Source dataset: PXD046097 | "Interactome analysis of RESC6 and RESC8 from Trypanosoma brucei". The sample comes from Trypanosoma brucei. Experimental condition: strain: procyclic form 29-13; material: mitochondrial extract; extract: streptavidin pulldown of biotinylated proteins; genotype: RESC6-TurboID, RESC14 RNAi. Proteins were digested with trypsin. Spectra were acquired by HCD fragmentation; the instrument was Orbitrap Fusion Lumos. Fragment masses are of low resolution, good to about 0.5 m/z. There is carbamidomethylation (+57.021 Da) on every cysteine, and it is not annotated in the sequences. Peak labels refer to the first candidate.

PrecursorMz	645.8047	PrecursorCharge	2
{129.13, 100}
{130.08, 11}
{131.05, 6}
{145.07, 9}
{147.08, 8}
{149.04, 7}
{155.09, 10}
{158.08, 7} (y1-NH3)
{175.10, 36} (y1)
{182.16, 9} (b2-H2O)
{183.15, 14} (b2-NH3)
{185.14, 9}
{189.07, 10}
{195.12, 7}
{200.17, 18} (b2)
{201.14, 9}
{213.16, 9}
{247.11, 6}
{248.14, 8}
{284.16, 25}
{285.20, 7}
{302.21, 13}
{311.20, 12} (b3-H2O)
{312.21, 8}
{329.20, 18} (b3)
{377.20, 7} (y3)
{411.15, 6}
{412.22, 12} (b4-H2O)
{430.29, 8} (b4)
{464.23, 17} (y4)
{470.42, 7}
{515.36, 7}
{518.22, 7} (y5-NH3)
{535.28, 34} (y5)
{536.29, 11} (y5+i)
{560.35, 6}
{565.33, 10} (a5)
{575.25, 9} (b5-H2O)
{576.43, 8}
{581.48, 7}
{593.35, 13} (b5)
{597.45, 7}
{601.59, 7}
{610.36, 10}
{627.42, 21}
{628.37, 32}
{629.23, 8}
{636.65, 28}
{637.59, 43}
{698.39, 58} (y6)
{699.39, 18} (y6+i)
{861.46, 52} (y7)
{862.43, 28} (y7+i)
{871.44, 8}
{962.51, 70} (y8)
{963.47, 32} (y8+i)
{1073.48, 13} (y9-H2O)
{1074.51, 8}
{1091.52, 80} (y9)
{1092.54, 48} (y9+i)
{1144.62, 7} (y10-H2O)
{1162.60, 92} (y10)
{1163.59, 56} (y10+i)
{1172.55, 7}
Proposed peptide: KAETYYASSDR
Est. probability: 99%
Also possible: n/a
Chemical formula: C55H83N15O21 | Theoretical neutral mass: 1289.5888 Da | Mass error: +4.7 ppm | Share of listed intensity explained: 62% | Backbone bonds with an ion: 9 of 10 | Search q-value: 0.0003 | Protein match: Manganese/iron superoxide dismutase C-terminal domain-containing protein (Tb04.26G5.610, Q585I1) | Species: Trypanosoma brucei | Measured neutral mass: 1289.595 Da | Stretches of unproven order: S9-D10